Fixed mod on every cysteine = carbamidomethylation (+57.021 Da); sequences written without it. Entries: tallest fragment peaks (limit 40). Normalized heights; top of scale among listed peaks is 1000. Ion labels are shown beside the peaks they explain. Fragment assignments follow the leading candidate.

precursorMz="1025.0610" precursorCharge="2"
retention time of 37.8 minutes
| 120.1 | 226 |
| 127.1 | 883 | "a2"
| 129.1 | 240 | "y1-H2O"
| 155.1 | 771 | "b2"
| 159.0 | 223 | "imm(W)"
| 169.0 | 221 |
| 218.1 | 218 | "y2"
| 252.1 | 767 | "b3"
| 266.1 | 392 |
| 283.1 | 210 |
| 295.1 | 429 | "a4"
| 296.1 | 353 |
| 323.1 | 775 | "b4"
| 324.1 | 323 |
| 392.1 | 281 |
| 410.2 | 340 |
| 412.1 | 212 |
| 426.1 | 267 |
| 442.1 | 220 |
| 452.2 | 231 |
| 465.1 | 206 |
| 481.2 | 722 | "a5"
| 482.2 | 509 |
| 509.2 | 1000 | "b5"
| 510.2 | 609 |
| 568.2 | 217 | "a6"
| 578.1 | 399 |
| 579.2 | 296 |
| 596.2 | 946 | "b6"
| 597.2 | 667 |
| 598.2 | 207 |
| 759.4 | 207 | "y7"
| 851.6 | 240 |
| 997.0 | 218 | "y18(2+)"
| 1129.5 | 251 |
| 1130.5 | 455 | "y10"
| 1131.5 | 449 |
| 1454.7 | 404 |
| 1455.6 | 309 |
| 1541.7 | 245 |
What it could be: {"GPPAWSPLIANWSLELVAK": "high"}
Calculated monoisotopic mass: 2048.1095 Da | Mass error: -1.0 ppm | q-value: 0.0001 | Taxon: Drosophila melanogaster | Measured neutral mass: 2048.107 Da | Order not shown by the fragments: P7-I9, A10-W12, S13-V17, A18-K19

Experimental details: The study's record names Drosophila melanogaster and Homo sapiens. Proteolysis was carried out with trypsin. The spectra were recorded on Orbitrap Fusion. The fragment scans are low resolution (about ±0.5 m/z).